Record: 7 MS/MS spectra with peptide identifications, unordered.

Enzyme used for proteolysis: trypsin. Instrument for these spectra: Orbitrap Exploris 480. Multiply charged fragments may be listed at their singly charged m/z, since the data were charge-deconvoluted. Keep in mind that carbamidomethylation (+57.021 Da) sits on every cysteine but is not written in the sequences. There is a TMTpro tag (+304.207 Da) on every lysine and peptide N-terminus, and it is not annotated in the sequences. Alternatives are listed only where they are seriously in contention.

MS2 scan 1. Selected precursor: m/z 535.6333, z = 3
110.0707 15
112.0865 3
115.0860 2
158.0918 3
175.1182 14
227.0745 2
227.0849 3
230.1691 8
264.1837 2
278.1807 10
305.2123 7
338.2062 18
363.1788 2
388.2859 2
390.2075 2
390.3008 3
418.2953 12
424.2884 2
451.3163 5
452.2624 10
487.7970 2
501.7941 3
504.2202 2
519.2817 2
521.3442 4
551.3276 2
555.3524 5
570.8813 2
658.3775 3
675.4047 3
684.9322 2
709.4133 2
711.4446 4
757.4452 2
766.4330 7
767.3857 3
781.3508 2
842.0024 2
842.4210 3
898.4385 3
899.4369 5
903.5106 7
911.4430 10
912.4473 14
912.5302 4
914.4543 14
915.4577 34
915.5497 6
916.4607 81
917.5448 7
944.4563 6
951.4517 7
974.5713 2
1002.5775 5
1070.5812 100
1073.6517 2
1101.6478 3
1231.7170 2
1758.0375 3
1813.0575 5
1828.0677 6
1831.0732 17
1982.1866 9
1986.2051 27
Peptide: IHVGLNNYTGGR
Conf.: 0.90
Ions assigned:
110.0707 15 imm. H
112.0865 3 imm. R-NH3
115.0860 2 ?
158.0918 3 y1-NH3
175.1182 14 y1
227.0745 2 ?
227.0849 3 ?
230.1691 8 ?
264.1837 2 ?
278.1807 10 b2^2
305.2123 7 whole tag
338.2062 18 ?
363.1788 2 ?
388.2859 2 ?
390.2075 2 y4
390.3008 3 a1
418.2953 12 b1
424.2884 2 ?
451.3163 5 ?
452.2624 10 ?
487.7970 2 ?
501.7941 3 ?
504.2202 2 ?
519.2817 2 ?
521.3442 4 ?
551.3276 2 ?
555.3524 5 b2
570.8813 2 ?
658.3775 3 ?
675.4047 3 ?
684.9322 2 ?
709.4133 2 ?
711.4446 4 b4
757.4452 2 ?
766.4330 7 ?
767.3857 3 ?
781.3508 2 y7
842.0024 2 ?
842.4210 3 ?
898.4385 3 ?
899.4369 5 ?
903.5106 7 ?
911.4430 10 ?
912.4473 14 ?
912.5302 4 ?
914.4543 14 ?
915.4577 34 ?
915.5497 6 ?
916.4607 81 ?
917.5448 7 ?
944.4563 6 ?
951.4517 7 y9
974.5713 2 ?
1002.5775 5 ?
1070.5812 100 ?
1073.6517 2 ?
1101.6478 3 ?
1231.7170 2 ?
1758.0375 3 ?
1813.0575 5 ?
1828.0677 6 ?
1831.0732 17 ?
1982.1866 9 ?
1986.2051 27 ?

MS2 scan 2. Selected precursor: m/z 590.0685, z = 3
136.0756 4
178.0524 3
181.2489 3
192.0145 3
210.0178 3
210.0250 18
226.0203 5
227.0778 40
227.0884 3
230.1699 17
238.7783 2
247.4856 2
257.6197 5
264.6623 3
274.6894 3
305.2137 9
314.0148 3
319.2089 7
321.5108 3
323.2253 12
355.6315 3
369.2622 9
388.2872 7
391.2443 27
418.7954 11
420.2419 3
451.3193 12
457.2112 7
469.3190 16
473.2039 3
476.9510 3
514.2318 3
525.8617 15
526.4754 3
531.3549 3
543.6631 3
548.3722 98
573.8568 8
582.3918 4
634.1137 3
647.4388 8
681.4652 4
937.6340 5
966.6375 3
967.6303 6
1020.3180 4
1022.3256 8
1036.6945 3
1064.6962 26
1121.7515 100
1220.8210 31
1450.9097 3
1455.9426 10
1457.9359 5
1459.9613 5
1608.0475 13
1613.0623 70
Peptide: KVTLAVPK
Conf.: 0.99
Ions assigned:
136.0756 4 ?
178.0524 3 ?
181.2489 3 ?
192.0145 3 ?
210.0178 3 ?
210.0250 18 ?
226.0203 5 ?
227.0778 40 ?
227.0884 3 ?
230.1699 17 ?
238.7783 2 ?
247.4856 2 ?
257.6197 5 ?
264.6623 3 ?
274.6894 3 y2^2
305.2137 9 whole tag
314.0148 3 ?
319.2089 7 ?
321.5108 3 ?
323.2253 12 ?
355.6315 3 ?
369.2622 9 b1^2
388.2872 7 ?
391.2443 27 ?
418.7954 11 b2^2
420.2419 3 ?
451.3193 12 y1
457.2112 7 ?
469.3190 16 b3^2
473.2039 3 ?
476.9510 3 ?
514.2318 3 ?
525.8617 15 b4^2
526.4754 3 ?
531.3549 3 ?
543.6631 3 ?
548.3722 98 y2
573.8568 8 ?
582.3918 4 ?
634.1137 3 ?
647.4388 8 y3
681.4652 4 ?
937.6340 5 b3
966.6375 3 ?
967.6303 6 ?
1020.3180 4 ?
1022.3256 8 ?
1036.6945 3 ?
1064.6962 26 ?
1121.7515 100 b5
1220.8210 31 b6
1450.9097 3 ?
1455.9426 10 ?
1457.9359 5 ?
1459.9613 5 ?
1608.0475 13 ?
1613.0623 70 ?

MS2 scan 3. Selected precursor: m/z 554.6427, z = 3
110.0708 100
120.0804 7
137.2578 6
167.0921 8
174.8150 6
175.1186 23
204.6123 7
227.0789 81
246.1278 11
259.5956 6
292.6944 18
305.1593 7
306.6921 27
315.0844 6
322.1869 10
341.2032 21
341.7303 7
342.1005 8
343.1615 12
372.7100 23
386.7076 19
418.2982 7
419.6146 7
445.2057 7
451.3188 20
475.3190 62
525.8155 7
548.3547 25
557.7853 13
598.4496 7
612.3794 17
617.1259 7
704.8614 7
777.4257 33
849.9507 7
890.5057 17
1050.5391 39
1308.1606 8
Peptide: IGHCLNDLLFR
Conf.: 0.99
Ions assigned:
110.0708 100 imm. H
120.0804 7 imm. F
137.2578 6 ?
167.0921 8 ?
174.8150 6 ?
175.1186 23 y1
204.6123 7 ?
227.0789 81 ?
246.1278 11 ?
259.5956 6 ?
292.6944 18 ?
305.1593 7 y2-NH3
306.6921 27 b3^2
315.0844 6 ?
322.1869 10 y2
341.2032 21 ?
341.7303 7 ?
342.1005 8 ?
343.1615 12 internal LND
372.7100 23 ?
386.7076 19 b4^2
418.2982 7 b1
419.6146 7 ?
445.2057 7 ?
451.3188 20 ?
475.3190 62 b2
525.8155 7 ?
548.3547 25 y4
557.7853 13 b7^2
598.4496 7 ?
612.3794 17 b3
617.1259 7 ?
704.8614 7 ?
777.4257 33 y6
849.9507 7 ?
890.5057 17 y7
1050.5391 39 y8
1308.1606 8 ?

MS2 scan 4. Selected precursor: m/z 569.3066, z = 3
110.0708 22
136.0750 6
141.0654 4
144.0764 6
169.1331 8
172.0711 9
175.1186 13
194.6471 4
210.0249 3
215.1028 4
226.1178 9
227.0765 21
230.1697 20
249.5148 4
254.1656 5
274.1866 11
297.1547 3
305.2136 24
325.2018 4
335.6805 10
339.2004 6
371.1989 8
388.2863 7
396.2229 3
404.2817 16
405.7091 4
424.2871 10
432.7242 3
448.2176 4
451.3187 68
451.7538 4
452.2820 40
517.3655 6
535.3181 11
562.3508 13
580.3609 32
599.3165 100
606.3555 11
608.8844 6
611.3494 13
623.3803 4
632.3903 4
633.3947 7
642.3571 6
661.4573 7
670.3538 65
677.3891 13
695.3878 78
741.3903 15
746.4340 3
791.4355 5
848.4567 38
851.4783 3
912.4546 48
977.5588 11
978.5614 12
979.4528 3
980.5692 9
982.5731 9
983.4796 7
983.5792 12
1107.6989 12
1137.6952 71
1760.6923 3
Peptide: FM[+15.9949]AANGVDEK
Conf.: 0.99
Ions assigned:
110.0708 22 ?
136.0750 6 ?
141.0654 4 ?
144.0764 6 internal NG-CO
169.1331 8 ?
172.0711 9 internal NG
175.1186 13 ?
194.6471 4 ?
210.0249 3 ?
215.1028 4 internal VD
226.1178 9 ?
227.0765 21 ?
230.1697 20 ?
249.5148 4 ?
254.1656 5 ?
274.1866 11 ?
297.1547 3 ?
305.2136 24 whole tag
325.2018 4 ?
335.6805 10 ?
339.2004 6 ?
371.1989 8 ?
388.2863 7 ?
396.2229 3 ?
404.2817 16 ?
405.7091 4 ?
424.2871 10 a1
432.7242 3 ?
448.2176 4 ?
451.3187 68 y1
451.7538 4 ?
452.2820 40 b1
517.3655 6 ?
535.3181 11 b2-CH4SO
562.3508 13 y2-H2O
580.3609 32 y2
599.3165 100 b2
606.3555 11 b3-CH4SO
608.8844 6 ?
611.3494 13 ?
623.3803 4 ?
632.3903 4 ?
633.3947 7 ?
642.3571 6 a3
661.4573 7 ?
670.3538 65 b3
677.3891 13 b4-CH4SO
695.3878 78 y3
741.3903 15 b4
746.4340 3 ?
791.4355 5 b5-CH4SO
848.4567 38 b6-CH4SO
851.4783 3 y5
912.4546 48 b6
977.5588 11 ?
978.5614 12 ?
979.4528 3 ?
980.5692 9 ?
982.5731 9 ?
983.4796 7 ?
983.5792 12 ?
1107.6989 12 ?
1137.6952 71 ?
1760.6923 3 ?

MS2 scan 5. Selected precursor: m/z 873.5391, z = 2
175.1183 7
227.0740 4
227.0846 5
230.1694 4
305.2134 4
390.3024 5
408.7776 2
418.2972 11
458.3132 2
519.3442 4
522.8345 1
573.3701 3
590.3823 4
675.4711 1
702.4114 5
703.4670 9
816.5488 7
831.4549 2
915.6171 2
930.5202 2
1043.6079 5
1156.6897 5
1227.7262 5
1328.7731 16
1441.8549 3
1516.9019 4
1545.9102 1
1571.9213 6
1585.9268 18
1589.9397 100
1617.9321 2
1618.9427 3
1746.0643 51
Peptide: ITAIIVEELTAIR
Conf.: 0.99
Ions assigned:
175.1183 7 y1
227.0740 4 ?
227.0846 5 ?
230.1694 4 ?
305.2134 4 whole tag
390.3024 5 a1
408.7776 2 ?
418.2972 11 b1
458.3132 2 ?
519.3442 4 b2
522.8345 1 ?
573.3701 3 y5
590.3823 4 b3
675.4711 1 a4
702.4114 5 y6
703.4670 9 b4
816.5488 7 b5
831.4549 2 y7
915.6171 2 b6
930.5202 2 y8
1043.6079 5 y9
1156.6897 5 y10
1227.7262 5 y11
1328.7731 16 y12
1441.8549 3 ?
1516.9019 4 ?
1545.9102 1 ?
1571.9213 6 ?
1585.9268 18 ?
1589.9397 100 ?
1617.9321 2 ?
1618.9427 3 ?
1746.0643 51 parent

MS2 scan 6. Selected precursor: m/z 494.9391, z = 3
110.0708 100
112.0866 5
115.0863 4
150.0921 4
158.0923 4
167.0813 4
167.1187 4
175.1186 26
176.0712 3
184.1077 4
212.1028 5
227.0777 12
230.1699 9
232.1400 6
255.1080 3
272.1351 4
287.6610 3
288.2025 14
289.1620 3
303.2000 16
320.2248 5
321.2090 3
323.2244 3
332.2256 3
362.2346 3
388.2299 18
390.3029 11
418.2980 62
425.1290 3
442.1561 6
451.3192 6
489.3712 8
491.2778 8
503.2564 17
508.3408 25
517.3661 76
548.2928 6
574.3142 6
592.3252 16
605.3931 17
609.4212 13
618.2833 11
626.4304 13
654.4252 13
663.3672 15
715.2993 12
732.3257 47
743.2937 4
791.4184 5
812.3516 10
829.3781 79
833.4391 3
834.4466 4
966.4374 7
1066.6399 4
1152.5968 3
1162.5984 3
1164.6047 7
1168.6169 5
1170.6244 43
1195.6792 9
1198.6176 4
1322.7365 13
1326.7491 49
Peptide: LVHPNDDVNR
Conf.: 0.99
Ions assigned:
110.0708 100 imm. H
112.0866 5 imm. R-NH3
115.0863 4 ?
150.0921 4 ?
158.0923 4 y1-NH3
167.0813 4 ?
167.1187 4 ?
175.1186 26 y1
176.0712 3 ?
184.1077 4 internal PN-CO
212.1028 5 internal PN
227.0777 12 ?
230.1699 9 ?
232.1400 6 ?
255.1080 3 ?
272.1351 4 y2-NH3
287.6610 3 ?
288.2025 14 ?
289.1620 3 y2
303.2000 16 ?
320.2248 5 ?
321.2090 3 ?
323.2244 3 ?
332.2256 3 ?
362.2346 3 ?
388.2299 18 y3
390.3029 11 a1
418.2980 62 b1
425.1290 3 ?
442.1561 6 internal PNDD
451.3192 6 ?
489.3712 8 a2
491.2778 8 ?
503.2564 17 y4
508.3408 25 ?
517.3661 76 b2
548.2928 6 b7^2
574.3142 6 ?
592.3252 16 ?
605.3931 17 ?
609.4212 13 ?
618.2833 11 y5
626.4304 13 a3
654.4252 13 b3
663.3672 15 ?
715.2993 12 y6-NH3
732.3257 47 y6
743.2937 4 ?
791.4184 5 ?
812.3516 10 y7-NH3
829.3781 79 y7
833.4391 3 ?
834.4466 4 ?
966.4374 7 y8
1066.6399 4 ?
1152.5968 3 ?
1162.5984 3 ?
1164.6047 7 ?
1168.6169 5 ?
1170.6244 43 ?
1195.6792 9 ?
1198.6176 4 ?
1322.7365 13 ?
1326.7491 49 ?

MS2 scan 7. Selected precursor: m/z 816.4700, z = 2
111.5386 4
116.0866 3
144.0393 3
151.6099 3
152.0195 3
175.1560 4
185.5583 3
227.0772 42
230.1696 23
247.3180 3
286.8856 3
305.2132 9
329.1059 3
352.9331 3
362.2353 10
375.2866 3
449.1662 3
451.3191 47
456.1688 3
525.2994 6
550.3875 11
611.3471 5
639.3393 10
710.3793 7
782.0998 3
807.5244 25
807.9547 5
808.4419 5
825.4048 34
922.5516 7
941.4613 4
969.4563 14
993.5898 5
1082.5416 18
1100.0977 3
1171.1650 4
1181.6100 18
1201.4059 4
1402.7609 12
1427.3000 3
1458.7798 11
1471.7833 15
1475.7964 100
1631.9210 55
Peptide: GYNADGSLVK
Conf.: 0.99
Ions assigned:
111.5386 4 ?
116.0866 3 ?
144.0393 3 ?
151.6099 3 ?
152.0195 3 ?
175.1560 4 ?
185.5583 3 ?
227.0772 42 ?
230.1696 23 ?
247.3180 3 ?
286.8856 3 ?
305.2132 9 whole tag
329.1059 3 ?
352.9331 3 ?
362.2353 10 b1
375.2866 3 ?
449.1662 3 ?
451.3191 47 y1
456.1688 3 ?
525.2994 6 b2
550.3875 11 y2
611.3471 5 a3
639.3393 10 b3
710.3793 7 b4
782.0998 3 ?
807.5244 25 y5
807.9547 5 parent-NH3^2
808.4419 5 ?
825.4048 34 b5
922.5516 7 y6
941.4613 4 a7
969.4563 14 b7
993.5898 5 y7
1082.5416 18 b8
1100.0977 3 ?
1171.1650 4 ?
1181.6100 18 b9
1201.4059 4 ?
1402.7609 12 ?
1427.3000 3 ?
1458.7798 11 ?
1471.7833 15 ?
1475.7964 100 ?
1631.9210 55 parent